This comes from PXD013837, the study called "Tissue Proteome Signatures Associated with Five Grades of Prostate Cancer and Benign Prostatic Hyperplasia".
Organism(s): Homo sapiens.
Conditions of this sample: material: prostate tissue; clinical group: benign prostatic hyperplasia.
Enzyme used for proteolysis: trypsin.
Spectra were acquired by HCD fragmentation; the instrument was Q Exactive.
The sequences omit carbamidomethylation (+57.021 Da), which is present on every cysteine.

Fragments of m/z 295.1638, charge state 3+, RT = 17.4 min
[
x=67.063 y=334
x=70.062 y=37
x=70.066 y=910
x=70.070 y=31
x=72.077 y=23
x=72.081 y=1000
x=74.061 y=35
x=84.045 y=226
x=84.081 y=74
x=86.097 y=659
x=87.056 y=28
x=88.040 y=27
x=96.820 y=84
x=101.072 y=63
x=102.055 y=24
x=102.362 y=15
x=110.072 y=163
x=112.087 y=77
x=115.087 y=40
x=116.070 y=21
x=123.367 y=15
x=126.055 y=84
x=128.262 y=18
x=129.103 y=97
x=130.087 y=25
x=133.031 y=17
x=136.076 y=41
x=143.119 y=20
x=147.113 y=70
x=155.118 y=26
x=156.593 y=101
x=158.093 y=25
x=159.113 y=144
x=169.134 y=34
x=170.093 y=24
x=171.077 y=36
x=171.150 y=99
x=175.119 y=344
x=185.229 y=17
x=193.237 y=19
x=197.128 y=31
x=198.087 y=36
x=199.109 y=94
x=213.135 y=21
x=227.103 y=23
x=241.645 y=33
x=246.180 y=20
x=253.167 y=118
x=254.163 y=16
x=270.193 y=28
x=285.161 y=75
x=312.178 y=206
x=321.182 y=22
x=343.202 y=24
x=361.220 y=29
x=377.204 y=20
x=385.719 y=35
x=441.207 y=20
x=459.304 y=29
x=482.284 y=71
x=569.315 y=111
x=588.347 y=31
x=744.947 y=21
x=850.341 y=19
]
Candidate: QSVSGLHR 98%
Chemical formula: C36H62N14O12 | Precursor error: +2.7 ppm | Share of listed intensity explained: 52% | Cleavages seen: 5 of 7 | From protein: Leucine-rich repeat-containing protein 47 (LRRC47, Q8N1G4) | Position in protein: 430-437 | Precursor neutral mass: 882.470 Da
Labelled peaks:
| m/z | ion |
|---|---|
| 175.119 | y1 |
| 312.178 | y2 |
| 156.593 | y2²⁺ |
| 213.135 | y3²⁺ |
| 482.284 | y4 |
| 241.645 | y4²⁺ |
| 569.315 | y5 |
| 285.161 | y5²⁺ |
| 158.093 | y1-NH3 |
| 198.087 | b2-H2O |
| 441.207 | b5-H2O |
| 101.072 | a1 |
| 72.081 | imm. V |
| 84.045 | imm. Q-NH3 |
| 86.097 | imm. L/I |
| 110.072 | imm. H |
| 112.087 | imm. R-NH3 |